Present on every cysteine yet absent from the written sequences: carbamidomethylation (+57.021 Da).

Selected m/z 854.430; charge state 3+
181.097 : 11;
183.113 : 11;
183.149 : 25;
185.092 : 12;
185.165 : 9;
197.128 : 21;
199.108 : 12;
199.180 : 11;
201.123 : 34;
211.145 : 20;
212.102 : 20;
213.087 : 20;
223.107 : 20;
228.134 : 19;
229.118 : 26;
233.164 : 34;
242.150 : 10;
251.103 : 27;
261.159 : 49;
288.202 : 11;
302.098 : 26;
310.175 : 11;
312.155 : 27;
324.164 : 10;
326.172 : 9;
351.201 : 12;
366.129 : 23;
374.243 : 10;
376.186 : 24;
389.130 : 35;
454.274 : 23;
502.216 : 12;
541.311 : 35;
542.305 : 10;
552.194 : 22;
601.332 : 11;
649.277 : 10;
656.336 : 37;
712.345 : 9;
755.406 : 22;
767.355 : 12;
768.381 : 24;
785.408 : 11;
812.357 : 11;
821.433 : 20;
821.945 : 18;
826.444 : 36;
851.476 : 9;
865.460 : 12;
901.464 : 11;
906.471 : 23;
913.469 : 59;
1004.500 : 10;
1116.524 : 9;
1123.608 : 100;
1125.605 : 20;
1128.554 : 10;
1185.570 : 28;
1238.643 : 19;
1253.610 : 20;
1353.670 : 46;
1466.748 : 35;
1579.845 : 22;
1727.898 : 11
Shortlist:
1) AVYSDADIFLLDDPLSAVDSHVAK 0.90
Chemical formula: C115H177N27O39 | Matched intensity: 45% | Bonds covered: 11 of 23 | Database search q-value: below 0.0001 | Measured neutral mass: 2560.268 Da
Fragment annotation: y2-NH3 (201.123) | int. DAD (302.098) | int. SHV (324.164) | int. DPL (326.172) | int. YSD (366.129) | int. IFL (374.243) | int. DIF (376.186) | int. SDAD (389.130) | y4 (454.274) | y5 (541.311) | y6 (656.336) | y7 (755.406) | y8 (826.444) | y9 (913.469) | y11 (1123.608) | y12 (1238.643) | y13 (1353.670) | y14 (1466.748) | y15 (1579.845)

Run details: The sample was sourced from Homo sapiens. Protein digestion was performed with trypsin. MS2 spectra: HCD, acquired on Q Exactive.